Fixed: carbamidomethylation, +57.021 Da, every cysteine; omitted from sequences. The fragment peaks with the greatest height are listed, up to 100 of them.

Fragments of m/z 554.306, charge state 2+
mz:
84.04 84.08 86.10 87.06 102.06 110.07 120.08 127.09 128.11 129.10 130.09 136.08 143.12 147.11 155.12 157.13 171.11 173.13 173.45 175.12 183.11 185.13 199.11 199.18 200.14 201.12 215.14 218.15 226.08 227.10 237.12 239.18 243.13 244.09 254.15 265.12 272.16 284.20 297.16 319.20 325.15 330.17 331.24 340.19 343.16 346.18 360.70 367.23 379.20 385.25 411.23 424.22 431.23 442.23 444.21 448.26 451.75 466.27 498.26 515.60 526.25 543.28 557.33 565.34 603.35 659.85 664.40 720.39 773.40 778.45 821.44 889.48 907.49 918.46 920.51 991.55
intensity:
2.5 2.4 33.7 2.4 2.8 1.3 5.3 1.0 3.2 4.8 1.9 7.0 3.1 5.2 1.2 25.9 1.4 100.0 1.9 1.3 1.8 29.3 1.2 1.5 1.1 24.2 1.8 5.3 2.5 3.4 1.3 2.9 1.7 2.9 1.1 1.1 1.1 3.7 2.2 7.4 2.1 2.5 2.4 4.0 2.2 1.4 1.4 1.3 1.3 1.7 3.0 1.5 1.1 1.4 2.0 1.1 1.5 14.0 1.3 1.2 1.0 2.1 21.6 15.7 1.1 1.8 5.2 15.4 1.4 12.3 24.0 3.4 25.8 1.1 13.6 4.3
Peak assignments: 147.11 (y1 +K), 218.15 (y2 +A), 319.20 (y3 +T), 466.27 (y4 +F), 565.34 (y5 +V), 664.40 (y6 +V), 778.45 (y7 +N), 907.49 (y8 +E), 201.12 (b2 +SI), 330.17 (b3 +E), 444.21 (b4 +N), 543.28 (b5 +V), 129.10 (y1-H2O), 130.09 (y1-NH3), 200.14 (y2-H2O), 448.26 (y4-H2O), 889.48 (y8-H2O), 183.11 (b2-H2O), 526.25 (b5-NH3), 173.13 (a2), 215.14 (internal IE-CO), 226.08 (internal EN-H2O), 243.13 (internal IE), 244.09 (internal EN), 325.15 (internal ENV-H2O), 343.16 (internal ENV), 442.23 (internal ENVV), 84.04 (imm E-H2O), 84.08 (imm K-NH3), 86.10 (imm L/I), 87.06 (imm N), 102.06 (imm E), 120.08 (imm F)
Peptide candidates:
  SIENVVFTAK - 0.99
PTMs: none
Elemental formula: C50H82N12O16
Measured neutral mass: 1106.597 Da
Probable co-eluting peptide: LAVTYPEIAK [z=2] - 185.13 (b2), 284.20 (b3), 331.24 (y3), 385.25 (b4), 557.33 (y5), 720.39 (y6), 821.44 (y7), 920.51 (y8), 991.55 (y9)

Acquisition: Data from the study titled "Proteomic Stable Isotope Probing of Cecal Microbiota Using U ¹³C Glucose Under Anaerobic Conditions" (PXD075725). Recorded for this sample: organism: mouse cecal microbiota; treatment: 100% U-13C glucose labelling; medium: deoxygenated M9 medium with 0.3 g/L sodium thioglycolate; setting: anaerobic incubation. The peptides come from proteins digested with trypsin. Instrument: Orbitrap Fusion Lumos, HCD.